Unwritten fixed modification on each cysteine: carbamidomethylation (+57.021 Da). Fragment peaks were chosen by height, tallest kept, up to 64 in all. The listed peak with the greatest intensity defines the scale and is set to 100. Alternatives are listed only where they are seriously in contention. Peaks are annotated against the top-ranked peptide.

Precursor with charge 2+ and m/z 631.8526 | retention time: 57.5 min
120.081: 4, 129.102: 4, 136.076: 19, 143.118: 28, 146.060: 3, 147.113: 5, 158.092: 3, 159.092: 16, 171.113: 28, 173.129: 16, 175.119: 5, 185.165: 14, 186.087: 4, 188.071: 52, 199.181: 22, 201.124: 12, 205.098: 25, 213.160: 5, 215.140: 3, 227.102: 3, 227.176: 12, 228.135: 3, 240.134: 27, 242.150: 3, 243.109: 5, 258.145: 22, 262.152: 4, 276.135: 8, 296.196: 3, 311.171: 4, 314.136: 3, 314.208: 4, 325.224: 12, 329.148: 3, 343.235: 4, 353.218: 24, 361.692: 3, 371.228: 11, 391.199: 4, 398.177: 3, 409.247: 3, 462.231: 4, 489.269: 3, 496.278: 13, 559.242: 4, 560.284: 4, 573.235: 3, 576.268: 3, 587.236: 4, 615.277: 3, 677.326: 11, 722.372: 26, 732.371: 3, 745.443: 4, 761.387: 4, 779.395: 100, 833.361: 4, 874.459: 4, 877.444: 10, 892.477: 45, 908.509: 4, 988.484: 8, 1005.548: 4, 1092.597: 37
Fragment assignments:
* 147.113 = y1
* 409.247 = y3
* 496.278 = y4
* 722.372 = y6
* 361.692 = y6(2+)
* 779.395 = y7
* 892.477 = y8
* 1092.597 = y10
* 171.113 = b2
* 258.145 = b3
* 371.228 = b4
* 129.102 = y1-18
* 761.387 = y7-18
* 874.459 = y8-18
* 240.134 = b3-18
* 353.218 = b4-18
* 143.118 = a2
* 343.235 = a4
* 173.129 = internal SL-28
* 199.181 = internal LI-28
* 201.124 = internal SL
* 227.102 = internal PE
* 227.176 = internal LI
* 296.196 = internal SLI-18
* 314.136 = internal PES
* 314.208 = internal SLI
* 576.268 = internal PESYV
* 136.076 = imm. Y
Candidate: AVSLIGPESYVK
Match confidence: near certain
Not ruled out: none in contention
Modified residues: none | Elemental formula: C58H95N13O18 | Monoisotopic mass: 1261.6918 Da | Intensity explained: 66% | Bonds covered: 8 of 11 | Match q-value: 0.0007 | Order not shown by the fragments: A1-V2, P7-E8, Y10-V11

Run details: Digestion enzyme: trypsin. Measured on Q Exactive (HCD).